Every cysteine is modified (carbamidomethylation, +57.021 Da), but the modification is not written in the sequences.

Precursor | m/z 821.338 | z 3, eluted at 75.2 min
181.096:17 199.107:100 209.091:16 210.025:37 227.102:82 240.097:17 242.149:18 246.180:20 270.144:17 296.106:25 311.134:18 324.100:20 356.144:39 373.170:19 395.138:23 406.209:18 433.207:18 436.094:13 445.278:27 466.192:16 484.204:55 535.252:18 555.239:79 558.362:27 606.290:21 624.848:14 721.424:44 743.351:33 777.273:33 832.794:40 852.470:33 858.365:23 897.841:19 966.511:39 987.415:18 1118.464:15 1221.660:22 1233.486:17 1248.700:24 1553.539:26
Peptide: (+26.02)-EAEQALLQCCDMEDHAECVK (0.90)
Modified residues: an acetaldehyde adduct on the N-terminus
Share of listed intensity explained: 62%
Backbone bonds with an ion: 15 of 19
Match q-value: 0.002
Measured neutral mass: 2460.992 Da
Residues the ladder does not order: E1-A2, L7-Q8, V19-K20
Annotation: [(199.107, "a2"), (209.091, "b2-H2O"), (227.102, "b2"), (242.149, "internal LQ"), (246.180, "y2"), (356.144, "b3"), (406.209, "y3"), (436.094, "internal CCD"), (466.192, "b4-H2O"), (484.204, "b4"), (535.252, "y4"), (555.239, "b5"), (606.290, "y5"), (743.351, "y6"), (777.273, "y12++"), (832.794, "y13-NH3++"), (858.365, "y7"), (897.841, "y14++"), (987.415, "y8"), (1118.464, "y9"), (1233.486, "y10"), (1553.539, "y12")]

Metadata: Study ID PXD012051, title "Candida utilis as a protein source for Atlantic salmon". The sample analysed here came from Salmo salar. Experimental condition: material: blood plasma. The protein sample was treated with trypsin for digestion. For these measurements the instrument was Q Exactive.